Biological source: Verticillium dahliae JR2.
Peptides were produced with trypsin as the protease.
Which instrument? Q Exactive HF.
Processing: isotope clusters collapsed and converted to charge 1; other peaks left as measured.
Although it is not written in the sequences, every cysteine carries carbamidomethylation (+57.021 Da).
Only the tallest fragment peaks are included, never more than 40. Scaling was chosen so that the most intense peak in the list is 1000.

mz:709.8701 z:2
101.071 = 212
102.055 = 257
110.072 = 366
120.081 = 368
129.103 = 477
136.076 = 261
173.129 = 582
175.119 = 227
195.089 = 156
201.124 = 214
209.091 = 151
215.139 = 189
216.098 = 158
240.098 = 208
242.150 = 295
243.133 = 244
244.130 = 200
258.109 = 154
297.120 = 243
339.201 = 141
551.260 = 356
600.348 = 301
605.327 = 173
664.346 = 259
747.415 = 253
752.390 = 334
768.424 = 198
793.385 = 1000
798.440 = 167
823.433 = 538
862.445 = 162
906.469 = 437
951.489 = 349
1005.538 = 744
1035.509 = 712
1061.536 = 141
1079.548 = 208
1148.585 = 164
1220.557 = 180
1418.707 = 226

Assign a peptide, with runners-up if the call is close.
EPIQQAFETSLR
ID confidence: 0.99

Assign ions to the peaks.
imm Q 101.071
a1 102.055
imm F 120.081
y1 175.119
b2-H2O 209.091
PIQ internal 339.201
y5 605.327
y6 752.390
y7 823.433
y8 951.489
y9-H2O 1061.536
y9 1079.548